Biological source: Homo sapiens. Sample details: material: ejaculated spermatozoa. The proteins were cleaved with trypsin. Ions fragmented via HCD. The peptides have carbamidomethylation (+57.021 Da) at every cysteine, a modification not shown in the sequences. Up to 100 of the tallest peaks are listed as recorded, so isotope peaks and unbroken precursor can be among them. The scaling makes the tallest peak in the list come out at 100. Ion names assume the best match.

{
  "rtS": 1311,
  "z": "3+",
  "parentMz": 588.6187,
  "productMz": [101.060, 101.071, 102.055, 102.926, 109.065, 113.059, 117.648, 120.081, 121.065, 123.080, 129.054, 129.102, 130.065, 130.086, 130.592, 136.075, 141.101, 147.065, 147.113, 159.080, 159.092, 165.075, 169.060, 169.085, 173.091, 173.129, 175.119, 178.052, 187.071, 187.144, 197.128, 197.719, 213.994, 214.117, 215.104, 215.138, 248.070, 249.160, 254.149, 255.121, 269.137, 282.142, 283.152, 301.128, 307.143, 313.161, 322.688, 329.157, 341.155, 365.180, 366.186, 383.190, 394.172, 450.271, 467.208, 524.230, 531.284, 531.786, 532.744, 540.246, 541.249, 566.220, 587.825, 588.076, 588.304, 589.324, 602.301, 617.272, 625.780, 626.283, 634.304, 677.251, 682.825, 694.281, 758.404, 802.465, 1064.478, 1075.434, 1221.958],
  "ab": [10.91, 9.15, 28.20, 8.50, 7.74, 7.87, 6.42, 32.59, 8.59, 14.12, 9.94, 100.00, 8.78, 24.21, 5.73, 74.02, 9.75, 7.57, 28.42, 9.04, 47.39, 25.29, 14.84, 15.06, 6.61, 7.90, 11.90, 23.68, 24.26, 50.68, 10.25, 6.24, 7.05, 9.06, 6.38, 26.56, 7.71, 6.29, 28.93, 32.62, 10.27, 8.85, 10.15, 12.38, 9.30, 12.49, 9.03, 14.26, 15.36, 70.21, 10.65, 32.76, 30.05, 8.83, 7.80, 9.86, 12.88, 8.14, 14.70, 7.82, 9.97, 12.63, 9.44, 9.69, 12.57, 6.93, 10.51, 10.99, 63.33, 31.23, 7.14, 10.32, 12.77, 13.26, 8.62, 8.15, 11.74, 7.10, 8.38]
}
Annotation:
- y1, 147.113
- y2, 307.143
- y3, 394.172
- y5, 566.220
- y6, 694.281
- y9, 1064.478
- y9++, 532.744
- y10++, 625.780
- b2, 187.071
- y1-H2O, 129.102
- y1-NH3, 130.086
- y6-NH3, 677.251
- y8-NH3++, 467.208
- y9-NH3++, 524.230
- y10-NH3++, 617.272
- b2-H2O, 169.060
- b3-H2O, 282.142
- b4-H2O, 383.190
- a1, 102.055
- imm Q, 101.071
- imm W, 159.092
- y10++ 13C, 626.283
Plausible peptides:
1. EGLTIWNQKQGN[+0.9840]SCK (0.98)
Mods: deamidation on N12
Chemical formula: C74H118N22O26S
Calculated monoisotopic mass: 1762.8308 Da
Error: +1.9 ppm
Backbone bonds with an ion: 8 of 14
Protein: A-kinase anchor protein 4 (AKAP4, Q5JQC9)
Residues: 503-517
Protein's organism: Homo sapiens
Precursor neutral mass: 1762.834 Da